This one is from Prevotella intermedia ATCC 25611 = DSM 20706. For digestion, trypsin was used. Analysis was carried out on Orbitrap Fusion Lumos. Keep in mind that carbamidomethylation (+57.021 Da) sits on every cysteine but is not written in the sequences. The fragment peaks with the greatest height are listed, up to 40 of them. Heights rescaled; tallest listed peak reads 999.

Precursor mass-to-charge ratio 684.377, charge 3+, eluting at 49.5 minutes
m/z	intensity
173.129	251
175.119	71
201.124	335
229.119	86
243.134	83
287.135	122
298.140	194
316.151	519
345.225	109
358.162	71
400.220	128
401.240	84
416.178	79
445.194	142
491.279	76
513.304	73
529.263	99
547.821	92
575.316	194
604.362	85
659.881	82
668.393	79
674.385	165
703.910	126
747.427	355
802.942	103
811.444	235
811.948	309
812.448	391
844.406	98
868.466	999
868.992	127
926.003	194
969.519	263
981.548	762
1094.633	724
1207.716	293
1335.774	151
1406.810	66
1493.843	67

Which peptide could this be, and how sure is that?
ISDLESAQIIIGHVTEGLR (99%)

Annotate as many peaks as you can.
mz,ion
175.119,y1
345.225,y3
575.316,y5
674.385,y6
811.444,y7
868.466,y8
981.548,y9
491.279,y9^2
1094.633,y10
547.821,y10^2
1207.716,y11
604.362,y11^2
1335.774,y12
668.393,y12^2
1406.810,y13
703.910,y13^2
1493.843,y14
747.427,y14^2
811.948,y15^2
926.003,y17^2
969.519,y18^2
201.124,b2
316.151,b3
844.406,b8
659.881,y12-NH3^2
802.942,y15-H2O^2
298.140,b3-H2O
173.129,a2
229.119,int. DL
243.134,int. LE
287.135,int. SAQ
358.162,int. DLE
400.220,int. SAQI
416.178,int. ESAQ
445.194,int. SDLE
812.448,y15^2 M+1

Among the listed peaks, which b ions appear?
b2, b3 and b8.

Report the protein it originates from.
Hydrolase (CTM59_11390, A0A2M8M8C3), residues 531 to 549 (not unique: other genes encoding it, 12).

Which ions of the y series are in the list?
y1, y3, y5, y6, y7, y8, y9, y10, y11, y12, y13, y14, y15, y17 and y18.